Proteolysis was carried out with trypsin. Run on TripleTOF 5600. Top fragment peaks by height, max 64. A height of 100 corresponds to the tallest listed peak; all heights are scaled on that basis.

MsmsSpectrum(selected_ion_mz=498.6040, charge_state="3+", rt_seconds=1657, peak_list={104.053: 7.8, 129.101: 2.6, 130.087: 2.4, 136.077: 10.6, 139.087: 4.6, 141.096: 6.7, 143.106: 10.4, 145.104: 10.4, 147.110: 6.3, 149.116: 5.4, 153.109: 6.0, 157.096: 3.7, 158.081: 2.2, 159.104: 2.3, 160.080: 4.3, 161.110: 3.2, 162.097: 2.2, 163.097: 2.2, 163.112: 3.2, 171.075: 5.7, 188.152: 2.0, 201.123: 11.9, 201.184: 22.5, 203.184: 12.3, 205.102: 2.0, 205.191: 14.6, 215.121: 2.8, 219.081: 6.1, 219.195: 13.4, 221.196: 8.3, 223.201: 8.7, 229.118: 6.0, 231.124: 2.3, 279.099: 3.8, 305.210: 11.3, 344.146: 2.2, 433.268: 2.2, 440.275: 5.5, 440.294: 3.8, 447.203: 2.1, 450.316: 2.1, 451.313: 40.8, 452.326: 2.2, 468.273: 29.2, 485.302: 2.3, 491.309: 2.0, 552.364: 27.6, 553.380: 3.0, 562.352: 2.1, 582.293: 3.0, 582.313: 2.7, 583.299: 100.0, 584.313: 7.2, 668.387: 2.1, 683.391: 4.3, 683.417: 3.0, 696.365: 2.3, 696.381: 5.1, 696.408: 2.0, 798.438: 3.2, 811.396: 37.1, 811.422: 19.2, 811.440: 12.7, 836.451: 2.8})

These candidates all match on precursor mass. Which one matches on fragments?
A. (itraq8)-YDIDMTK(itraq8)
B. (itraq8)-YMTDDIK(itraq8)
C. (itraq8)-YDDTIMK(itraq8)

Choose A, (itraq8)-YDIDMTK(itraq8). Matched b and y ion counts: 8 for A, 2 for B and 3 for C.

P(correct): 99%
Matched peaks: 104.05 is M immonium, 136.08 is Y immonium, 201.12 is internal-DI-CO, 229.12 is internal-DI, 305.21 is tag ion, 344.15 is internal-DID, 440.28 is a1, 451.31 is y1, 468.27 is b1, 552.36 is y2, 583.30 is b2, 668.39 is a3, 683.42 is y3, 696.38 is b3, 798.44 is y4, 811.42 is b4